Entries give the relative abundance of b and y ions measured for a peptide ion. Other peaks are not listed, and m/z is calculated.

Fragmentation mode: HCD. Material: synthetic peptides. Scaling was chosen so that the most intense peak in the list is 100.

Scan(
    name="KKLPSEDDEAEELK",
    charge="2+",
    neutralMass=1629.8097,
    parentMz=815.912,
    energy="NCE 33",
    masses=[1261.543,370.281,631.275,257.197,1374.627,260.197,687.817,147.113,1164.490,751.865,1371.627,718.362,833.389,686.317,589.319,948.416,742.859,1484.712,389.239,518.282,621.796,798.436,1077.458,1242.585,539.233,557.275,913.463,1502.722,683.409,1113.542,1042.505],
    heights=[100.0,55.0,23.0,22.0,21.0,15.0,13.0,12.0,12.0,10.0,10.0,9.0,9.0,8.0,7.0,7.0,5.0,5.0,4.0,4.0,4.0,4.0,4.0,4.0,3.0,3.0,3.0,3.0,2.0,2.0,1.0],
    assignment=["y11","b3","y11 2+","b2","y12","y2","y12 2+","y1","y10","y13 2+","b12","y6","y7","b12 2+","y5","y8","b13 2+","b13","y3","y4","b11 2+","b7","y9","b11","y9 2+","b10 2+","b8","y13","b6","b10","b9"]
)

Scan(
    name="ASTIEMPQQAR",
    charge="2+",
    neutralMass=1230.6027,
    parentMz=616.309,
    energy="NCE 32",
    masses=[599.326,859.409,730.366,972.493,260.124,300.167,175.119,502.273,1073.541,374.215,246.156,365.687,373.208,159.076],
    heights=[100.0,92.0,57.0,16.0,8.0,7.0,6.0,5.0,5.0,4.0,3.0,3.0,3.0,2.0],
    assignment=["y5","y7","y6","y8","b3","y5 2+","y1","y4","y9","y3","y2","y6 2+","b4","b2"]
)

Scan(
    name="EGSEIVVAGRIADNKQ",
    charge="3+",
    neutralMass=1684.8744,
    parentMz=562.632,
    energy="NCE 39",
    masses=[147.076,972.522,1071.591,536.299,275.171,274.103,389.214,585.833,187.071,486.765,901.485,1170.659,403.146,451.246,195.111,575.278,642.375,844.464],
    heights=[100.0,67.2,53.5,37.9,31.0,27.6,27.6,27.6,24.1,24.1,20.7,15.5,13.8,8.6,6.9,5.2,5.2,5.2],
    assignment=["y1","y9","y10","y10 2+","y2","b3","y3","y11 2+","b2","y9 2+","y8","y11","b4","y8 2+","y3 2+","y5","y12 2+","y7"]
)

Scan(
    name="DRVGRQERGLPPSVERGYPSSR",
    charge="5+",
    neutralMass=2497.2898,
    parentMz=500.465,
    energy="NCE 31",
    masses=[617.812,666.339,569.286,446.236,175.119,444.562,525.770,389.883,223.622,483.595,333.181,422.234,292.667,411.714,638.998,559.632,609.299,516.618,349.183,352.188,553.297,685.028,476.236,412.211,421.217,746.389,751.392,262.151],
    heights=[100.0,58.3,48.1,36.7,27.9,27.9,19.0,17.7,16.5,16.5,15.2,15.2,13.9,13.9,13.9,12.7,12.7,11.4,10.1,10.1,10.1,10.1,8.9,6.3,6.3,6.3,6.3,3.8],
    assignment=["y11 2+","y12 2+","y10 2+","y4","y1","y12 3+","y9 2+","b10 3+","y4 2+","b13 3+","b8 3+","b11 3+","b5 2+","y7 2+","y17 3+","b15 3+","y5","b14 3+","y3","b9 3+","y15 3+","b18 3+","y8 2+","y11 3+","b7 2+","b20 3+","y14 2+","y2"]
)

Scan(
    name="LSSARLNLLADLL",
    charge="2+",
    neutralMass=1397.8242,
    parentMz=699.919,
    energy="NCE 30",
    masses=[1154.653,855.505,201.123,245.186,577.830,968.589,428.256,1039.626,742.421,484.798,132.102,1040.646,544.334,1267.737,520.317,515.294,628.378,360.213,371.714,431.250,657.418,1198.715,1285.747],
    heights=[100.0,52.0,42.0,34.0,33.0,32.0,28.0,26.0,19.0,18.0,15.0,9.0,8.0,8.0,7.0,6.0,6.0,4.0,4.0,3.0,3.0,3.0,2.0],
    assignment=["b11","b8","b2","y2","b11 2+","b9","b8 2+","b10","b7","b9 2+","y1","y9","y5","b12","b10 2+","b5","b6","y3","b7 2+","y4","y6","y11","y12"]
)

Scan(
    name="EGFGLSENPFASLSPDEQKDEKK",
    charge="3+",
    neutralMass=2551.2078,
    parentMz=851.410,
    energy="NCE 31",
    masses=[859.933,1116.553,1203.585,1024.992,1403.701,187.071,916.955,1110.045,147.113,904.473,275.208,1474.738,558.780,404.250,1316.669,702.354,602.296,519.277,737.873,391.161,647.372,981.476,1081.534,775.431,334.140,834.363,1019.500,1718.859,1621.807,504.245,658.838,452.740],
    heights=[100.0,91.0,78.0,60.0,46.0,37.0,31.0,31.0,24.0,23.0,22.0,22.0,21.0,20.0,20.0,18.0,17.0,16.0,16.0,14.0,13.0,13.0,12.0,11.0,10.0,10.0,10.0,10.0,7.0,6.0,6.0,5.0],
    assignment=["y15 2+","y9","y10","y18 2+","y12","b2","y16 2+","y20 2+","y1","y7","y2","y13","y9 2+","y3","y11","y12 2+","y10 2+","y4","y13 2+","b4","y5","y17 2+","y19 2+","y6","b3","b8","y8","y15","y14","b5","y11 2+","y7 2+"]
)

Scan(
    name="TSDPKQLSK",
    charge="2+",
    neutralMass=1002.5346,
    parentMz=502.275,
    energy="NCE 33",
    masses=[350.721,700.435,147.113,234.145,815.462,189.087,475.287,451.751,304.114,603.382,347.229,657.320,408.235,902.494,770.404,857.436],
    heights=[100.0,95.0,33.0,26.0,24.0,23.0,18.0,15.0,14.0,14.0,10.0,10.0,9.0,9.0,6.0,4.0],
    assignment=["y6 2+","y6","y1","y2","y7","b2","y4","y8 2+","b3","y5","y3","b6","y7 2+","y8","b7","b8"]
)

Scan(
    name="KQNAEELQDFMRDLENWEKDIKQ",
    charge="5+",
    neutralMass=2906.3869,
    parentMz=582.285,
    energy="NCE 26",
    masses=[699.002,656.316,700.326,736.697,571.283,147.076,442.241,779.711,371.204,388.255,617.973,813.410,760.420,286.145,350.667,407.209,568.951,525.271,530.775,631.377,983.970,275.171,503.282],
    heights=[100.0,63.0,60.0,35.0,27.0,26.0,24.0,21.0,11.0,11.0,11.0,9.0,7.0,6.0,5.0,5.0,5.0,4.0,4.0,4.0,4.0,3.0,3.0],
    assignment=["y16 3+","y15 3+","b6","y17 3+","b5","y1","b4","y18 3+","b3","y3","y14 3+","b7","y6","b5 2+","b6 2+","b7 2+","y13 3+","y12 3+","y8 2+","y5","y15 2+","y2","y4"]
)

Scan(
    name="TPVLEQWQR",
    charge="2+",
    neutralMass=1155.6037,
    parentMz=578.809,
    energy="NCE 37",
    masses=[859.442,746.358,958.510,617.315,199.108,298.176,175.119,489.257,303.178,1055.563,528.285,411.260],
    heights=[100.0,57.0,49.0,34.0,30.0,23.0,18.0,13.0,7.0,7.0,6.0,5.0],
    assignment=["y6","y5","y7","y4","b2","b3","y1","y3","y2","y8","y8 2+","b4"]
)

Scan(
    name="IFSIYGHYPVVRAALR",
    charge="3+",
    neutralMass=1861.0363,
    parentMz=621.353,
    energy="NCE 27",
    masses=[801.449,701.391,619.859,874.983,261.160,757.933,348.192,591.349,175.119,522.819,441.288,461.276],
    heights=[100.0,78.0,54.0,21.0,20.0,18.0,13.0,12.0,7.0,7.0,5.0,2.0],
    assignment=["y14 2+","y12 2+","y11 2+","y15 2+","b2","y13 2+","b3","y10 2+","y1","y9 2+","y8 2+","b4"]
)

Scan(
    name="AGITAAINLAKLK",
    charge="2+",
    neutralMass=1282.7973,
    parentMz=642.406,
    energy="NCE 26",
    masses=[521.835,870.577,941.614,1042.662,799.540,686.456,343.198,485.272,578.377,414.235,606.887,242.150,260.197,388.292,147.113,1137.699,459.329,598.356,896.520,512.811,471.311,825.483,572.413,1024.615,435.792,712.399,1155.746],
    heights=[100.0,85.0,69.0,64.0,55.0,46.0,33.0,26.0,25.0,23.0,21.0,20.0,18.0,16.0,15.0,14.0,13.0,10.0,9.0,8.0,7.0,7.0,6.0,6.0,4.0,3.0,2.0],
    assignment=["y10 2+","y8","y9","y10","y7","y6","b4","b6","y11 2+","b5","y12 2+","b3","y2","y3","y1","b12","y4","b7","b10","b11 2+","y9 2+","b9","y5","b11","y8 2+","b8","y11"]
)

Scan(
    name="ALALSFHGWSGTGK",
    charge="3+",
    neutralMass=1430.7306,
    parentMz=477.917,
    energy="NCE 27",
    masses=[624.312,185.128,588.793,532.251,692.336,415.201,829.395,488.735,680.854,1063.496,256.166,204.134,449.235,635.315,976.464,147.113,305.182,362.203],
    heights=[100.0,25.0,25.0,23.0,14.0,10.0,8.0,6.0,6.0,6.0,4.0,3.0,3.0,2.0,2.0,1.0,1.0,1.0],
    assignment=["y12 2+","b2","y11 2+","y10 2+","y7","y8 2+","y8","y9 2+","y13 2+","y10","b3","y2","y5","y6","y9","y1","y3","y4"]
)